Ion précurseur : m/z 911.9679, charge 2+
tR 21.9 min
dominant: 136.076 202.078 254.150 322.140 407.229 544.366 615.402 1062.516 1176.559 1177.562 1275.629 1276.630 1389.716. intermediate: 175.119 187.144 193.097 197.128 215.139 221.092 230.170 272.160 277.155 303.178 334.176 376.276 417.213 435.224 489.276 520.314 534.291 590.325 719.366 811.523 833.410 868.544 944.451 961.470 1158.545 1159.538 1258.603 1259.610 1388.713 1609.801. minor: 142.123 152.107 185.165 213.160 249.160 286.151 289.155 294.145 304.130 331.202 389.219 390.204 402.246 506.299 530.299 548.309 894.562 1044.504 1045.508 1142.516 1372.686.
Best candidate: LTGYLVNTQNETSVQR
Chance of being right: 99%
Modifications: none | Chemical formula: C77H127N23O28 | Monoisotopic mass: 1821.9221 Da | Explained intensity: 75% | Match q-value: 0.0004 | From protein: Carboxypeptidase regulatory-like domain-containing protein (EU348_17620, A0A411DRC8) | Location: 679-694 | Precursor neutral mass: 1821.921 Da | Stretches of unproven order: L1-T2
Matched peaks: 175.119 = y1, 303.178 = y2, 402.246 = y3, 489.276 = y4, 590.325 = y5, 719.366 = y6, 833.410 = y7, 961.470 = y8, 1062.516 = y9, 1176.559 = y10, 1275.629 = y11, 1388.713 = y12, 215.139 = b2, 272.160 = b3, 435.224 = b4, 548.309 = b5, 286.151 = y2-NH3, 944.451 = y8-NH3, 1044.504 = y9-H2O, 1158.545 = y10-H2O, 1159.538 = y10-NH3, 1258.603 = y11-NH3, 197.128 = b2-H2O, 254.150 = b3-H2O, 417.213 = b4-H2O, 530.299 = b5-H2O, 187.144 = a2, 407.229 = a4, 520.314 = a5, 185.165 = int(LV-CO), 193.097 = int(GY-CO), 213.160 = int(LV), 221.092 = int(GY), 249.160 = int(YL-CO), 277.155 = int(YL), 304.130 = int(TGY-H2O), 322.140 = int(TGY), 334.176 = int(GYL), 136.076 = imm. Y, 1045.508 = y9-H2O isotope, 1177.562 = y10 isotope, 1259.610 = y11-NH3 isotope, 1276.630 = y11 isotope

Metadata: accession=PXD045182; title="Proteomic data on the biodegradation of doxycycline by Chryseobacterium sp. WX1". This one is from Chryseobacterium sp. P567. Recorded for this sample: strain: WX1; material: cells; time: 24 h; medium: doxycycline degradation medium. Proteolytic enzyme: trypsin. Mass spectrometer: Orbitrap Exploris 480. Fragmentation method: HCD.